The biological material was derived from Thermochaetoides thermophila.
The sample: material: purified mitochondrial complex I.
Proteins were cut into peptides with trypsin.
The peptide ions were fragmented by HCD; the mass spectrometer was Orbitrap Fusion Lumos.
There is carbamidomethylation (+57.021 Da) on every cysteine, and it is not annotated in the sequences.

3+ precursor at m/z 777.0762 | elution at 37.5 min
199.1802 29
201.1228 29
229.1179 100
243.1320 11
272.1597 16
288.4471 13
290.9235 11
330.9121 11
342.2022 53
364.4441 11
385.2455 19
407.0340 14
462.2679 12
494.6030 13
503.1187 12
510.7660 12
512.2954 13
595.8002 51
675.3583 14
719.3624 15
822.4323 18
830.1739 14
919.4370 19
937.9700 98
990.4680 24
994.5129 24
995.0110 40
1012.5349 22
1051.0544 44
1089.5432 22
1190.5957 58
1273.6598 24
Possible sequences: {"VELIGEEGTKALVAAEEEGKEK": "90%"}
Modified residues: none | Chemical formula: C100H169N25O38 | Monoisotopic mass: 2328.2060 Da | Bonds covered: 8 of 21 | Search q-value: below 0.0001 | Species: Chaetomium thermophilum | Precursor neutral mass: 2328.207 Da
Fragment matches:
  719.3624 y6
  919.4370 y8
  990.4680 y9
  1089.5432 y10
  1273.6598 y12
  937.9700 y18++
  994.5129 y19++
  1051.0544 y20++
  229.1179 b2
  342.2022 b3
  201.1228 a2
  243.1320 internal EL
  995.0110 y19++ M+1